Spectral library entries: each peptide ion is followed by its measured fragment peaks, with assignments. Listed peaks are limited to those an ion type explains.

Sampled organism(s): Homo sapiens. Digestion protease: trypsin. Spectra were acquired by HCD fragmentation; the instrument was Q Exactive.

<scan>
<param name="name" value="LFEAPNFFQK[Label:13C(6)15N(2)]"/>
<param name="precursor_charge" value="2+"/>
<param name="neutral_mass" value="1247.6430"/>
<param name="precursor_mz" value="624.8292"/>
<mass>101.071 102.055 120.081 137.117 141.102 155.127 169.097 201.087 212.103 233.165 249.124 261.160 262.119 265.175 266.158 276.135 277.118 283.185 348.155 359.172 390.203 394.712 430.257 506.237 577.327 634.300 691.362 771.391 788.419 859.456 970.493 971.479 988.500 1135.568</mass>
<ab>4 4 96 6 3 8 3 3 14 100 9 38 2 3 6 5 18 6 8 16 12 8 14 6 9 4 5 5 56 25 6 5 29 8</ab>
<annotation>"Q immonium" "E immonium" "F immonium" "y1-H2O" "AP-CO internal" "y1" "AP internal" "EA internal" "PN internal" "a2" "FE-CO internal" "b2" "NF internal" "y2-H2O" "y2-NH3" "FQ internal" "FE internal" "y2" "FEA internal" "PNF internal" "b3" "y6 2+" "y3" "PNFF internal" "y4" "PNFFQ internal" "y5" "y6-NH3" "y6" "y7" "y8-H2O" "y8-NH3" "y8" "y9"</annotation>
</scan>
P(correct): 99%

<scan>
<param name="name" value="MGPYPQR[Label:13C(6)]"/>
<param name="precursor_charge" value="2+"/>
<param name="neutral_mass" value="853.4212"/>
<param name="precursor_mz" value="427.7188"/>
<mass>101.072 104.054 127.087 136.076 155.082 161.074 164.114 181.139 189.070 226.119 233.129 261.124 285.160 286.122 292.170 309.198 318.147 333.689 362.198 388.241 389.225 406.252 419.204 552.287 569.315 666.369 706.361 723.390</mass>
<ab>4 44 11 11 20 6 2 18 10 4 41 12 3 6 2 3 5 14 5 2 10 100 2 2 30 27 4 50</ab>
<annotation>"Q immonium" "M immonium" "GP-CO internal" "Y immonium" "GP internal" "a2" "y1-NH3" "y1" "b2" "PQ internal" "PY-CO internal" "PY internal" "y4 2+" "b3" "y2-NH3" "y2" "GPY internal" "y5 2+" "y6 2+" "y3-H2O" "y3-NH3" "y3" "prec-NH3 2+" "y4-NH3" "y4" "y5" "y6-NH3" "y6"</annotation>
</scan>
P(correct): 99%

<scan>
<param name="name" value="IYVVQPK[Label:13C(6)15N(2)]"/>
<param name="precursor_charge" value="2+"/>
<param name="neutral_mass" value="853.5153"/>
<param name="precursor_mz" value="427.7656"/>
<mass>101.072 136.076 137.117 155.128 171.150 199.145 228.135 234.171 235.145 249.160 252.180 263.140 277.156 327.203 363.211 376.224 380.236 479.308 490.266 578.377 741.441</mass>
<ab>34 100 6 11 8 8 11 12 14 76 91 17 19 10 26 2 9 19 4 60 39</ab>
<annotation>"Q immonium" "Y immonium" "y1-H2O" "y1" "VV-CO internal" "VV internal" "VQ internal" "y2-H2O" "YV-CO internal" "a2" "y2" "YV internal" "b2" "VVQ internal" "y3-NH3" "b3" "y3" "y4" "YVVQ internal" "y5" "y6"</annotation>
</scan>
P(correct): 99%